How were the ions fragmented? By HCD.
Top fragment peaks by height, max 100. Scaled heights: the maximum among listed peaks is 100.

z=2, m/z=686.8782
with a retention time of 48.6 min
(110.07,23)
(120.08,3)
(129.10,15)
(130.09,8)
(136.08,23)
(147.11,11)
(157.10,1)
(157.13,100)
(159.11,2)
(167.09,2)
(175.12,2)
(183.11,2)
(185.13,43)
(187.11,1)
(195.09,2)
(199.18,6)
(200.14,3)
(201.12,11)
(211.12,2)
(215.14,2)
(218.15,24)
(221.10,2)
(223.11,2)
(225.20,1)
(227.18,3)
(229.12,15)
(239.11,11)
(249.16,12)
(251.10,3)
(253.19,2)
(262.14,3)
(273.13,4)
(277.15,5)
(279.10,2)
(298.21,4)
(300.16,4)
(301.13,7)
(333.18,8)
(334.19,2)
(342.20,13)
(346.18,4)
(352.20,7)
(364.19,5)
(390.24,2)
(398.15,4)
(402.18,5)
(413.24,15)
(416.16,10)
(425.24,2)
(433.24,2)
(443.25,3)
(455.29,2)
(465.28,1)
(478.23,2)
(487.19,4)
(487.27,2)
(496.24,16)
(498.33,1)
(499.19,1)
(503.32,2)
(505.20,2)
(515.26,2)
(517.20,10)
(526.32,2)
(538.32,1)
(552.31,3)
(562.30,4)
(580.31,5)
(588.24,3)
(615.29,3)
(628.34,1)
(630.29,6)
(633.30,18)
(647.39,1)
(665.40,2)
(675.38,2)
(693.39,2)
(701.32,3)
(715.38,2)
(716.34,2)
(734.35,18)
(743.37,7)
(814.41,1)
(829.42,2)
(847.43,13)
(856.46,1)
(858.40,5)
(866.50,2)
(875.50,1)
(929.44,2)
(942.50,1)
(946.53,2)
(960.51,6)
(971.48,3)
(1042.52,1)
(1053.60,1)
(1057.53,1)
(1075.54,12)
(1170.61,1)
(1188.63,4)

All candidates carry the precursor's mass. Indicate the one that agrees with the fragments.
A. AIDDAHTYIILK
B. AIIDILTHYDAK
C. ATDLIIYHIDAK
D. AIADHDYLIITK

The answer is B.

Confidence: 99%
Assignments: 110.07 immonium H; 129.10 y1-H2O; 130.09 y1-NH3; 136.08 immonium Y; 147.11 y1; 157.13 a2; 185.13 b2; 199.18 int(II-CO); 200.14 y2-H2O; 201.12 y2-NH3; 211.12 int(TH-CO); 215.14 int(LT); 218.15 y2; 221.10 int(TH-H2O); 227.18 int(II); 229.12 int(ID); 239.11 int(TH); 251.10 int(YD-CO); 273.13 int(HY-CO); 279.10 int(YD); 298.21 b3; 301.13 int(HY); 333.18 y3; 334.19 int(LTH-H2O); 342.20 int(IID); 352.20 int(LTH); 402.18 int(THY); 413.24 b4; 416.16 int(HYD); 443.25 int(DILT); 455.29 int(IIDI); 465.28 int(ILTH); 478.23 y4-H2O; 487.19 int(HYDA); 496.24 y4; 498.33 a5; 515.26 int(LTHY); 517.20 int(THYD); 526.32 b5; 615.29 y5-H2O; 633.30 y5; 716.34 y6-H2O; 734.35 y6; 829.42 y7-H2O; 847.43 y7; 942.50 y8-H2O; 960.51 y8; 1057.53 y9-H2O; 1075.54 y9; 1170.61 y10-H2O; 1188.63 y10